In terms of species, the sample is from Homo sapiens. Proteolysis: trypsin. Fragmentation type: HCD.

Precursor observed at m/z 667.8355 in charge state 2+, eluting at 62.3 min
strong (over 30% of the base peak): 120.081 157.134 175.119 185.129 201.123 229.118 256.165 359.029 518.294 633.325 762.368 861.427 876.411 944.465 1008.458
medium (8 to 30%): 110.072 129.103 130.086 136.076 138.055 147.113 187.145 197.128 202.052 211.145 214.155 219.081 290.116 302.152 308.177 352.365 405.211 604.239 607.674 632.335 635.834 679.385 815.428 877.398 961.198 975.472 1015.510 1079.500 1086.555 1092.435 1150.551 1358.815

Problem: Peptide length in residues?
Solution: Its length is 12 residues.

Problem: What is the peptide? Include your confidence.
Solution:
  ALAAM[Oxidation]VEDLTER (confidence 99%)

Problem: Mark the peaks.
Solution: a2 157.134, y1 175.119, b2 185.129, int. VE-CO 201.123, int. AM[Oxidation] 219.081, int. VE 229.118, b3 256.165, int. AAM[Oxidation] 290.116, y3 405.211, y4 518.294, y5 633.325, parent-CH4SO++ 635.834, y6 762.368, y7 861.427, y8-CH4SO 944.465, y8 1008.458, y9-CH4SO 1015.510, y9 1079.500, y10 1150.551